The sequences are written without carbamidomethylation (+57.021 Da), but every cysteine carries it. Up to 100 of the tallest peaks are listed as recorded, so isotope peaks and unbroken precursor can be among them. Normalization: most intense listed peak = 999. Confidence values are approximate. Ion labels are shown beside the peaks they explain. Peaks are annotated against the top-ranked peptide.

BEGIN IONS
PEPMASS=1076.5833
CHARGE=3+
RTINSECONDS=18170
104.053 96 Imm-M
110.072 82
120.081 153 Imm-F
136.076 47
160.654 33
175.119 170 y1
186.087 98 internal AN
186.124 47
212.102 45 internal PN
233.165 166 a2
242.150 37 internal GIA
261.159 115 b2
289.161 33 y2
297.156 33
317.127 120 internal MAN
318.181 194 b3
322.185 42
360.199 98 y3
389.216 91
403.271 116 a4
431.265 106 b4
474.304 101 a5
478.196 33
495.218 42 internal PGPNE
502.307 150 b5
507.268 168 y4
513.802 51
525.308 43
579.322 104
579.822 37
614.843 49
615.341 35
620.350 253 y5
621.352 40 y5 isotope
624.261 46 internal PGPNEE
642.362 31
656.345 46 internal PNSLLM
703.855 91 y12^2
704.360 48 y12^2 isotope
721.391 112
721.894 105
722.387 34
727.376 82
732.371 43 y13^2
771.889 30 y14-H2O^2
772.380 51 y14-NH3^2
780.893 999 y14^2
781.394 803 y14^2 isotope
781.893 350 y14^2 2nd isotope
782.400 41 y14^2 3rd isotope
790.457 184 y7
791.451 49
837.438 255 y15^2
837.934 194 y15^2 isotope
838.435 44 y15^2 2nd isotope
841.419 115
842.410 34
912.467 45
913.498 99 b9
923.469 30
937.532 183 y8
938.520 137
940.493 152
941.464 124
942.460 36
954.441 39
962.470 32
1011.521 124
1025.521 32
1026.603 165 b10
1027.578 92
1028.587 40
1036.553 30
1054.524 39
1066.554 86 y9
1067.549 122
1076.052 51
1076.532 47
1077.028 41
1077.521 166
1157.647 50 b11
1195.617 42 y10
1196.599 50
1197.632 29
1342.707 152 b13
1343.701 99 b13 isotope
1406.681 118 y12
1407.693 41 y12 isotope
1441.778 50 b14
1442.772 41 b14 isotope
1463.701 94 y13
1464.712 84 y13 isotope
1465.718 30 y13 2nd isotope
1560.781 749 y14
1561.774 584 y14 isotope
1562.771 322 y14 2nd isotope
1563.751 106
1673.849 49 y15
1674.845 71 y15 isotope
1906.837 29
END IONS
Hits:
* FLGIAPNSLLMANVILPGPNEEFGILFANR (prob. 0.99)
Elemental formula: C150H235N37O40S
Theoretical neutral mass: 3226.7213 Da
Error: +2.1 ppm
Explained intensity: 75%
Source protein: Fascin-3 (FSCN3, Q9NQT6)
Location: 357-386
Residues the ladder does not order: F1-L2, P6-L9, A12-N13, P19-N20, G24-I25

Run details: The sample was prepared from Homo sapiens. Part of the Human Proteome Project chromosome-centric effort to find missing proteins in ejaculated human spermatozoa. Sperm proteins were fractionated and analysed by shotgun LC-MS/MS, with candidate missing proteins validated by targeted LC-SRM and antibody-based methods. Sample details: material: ejaculated spermatozoa. Digestion: trypsin. Peptide fragmentation: HCD.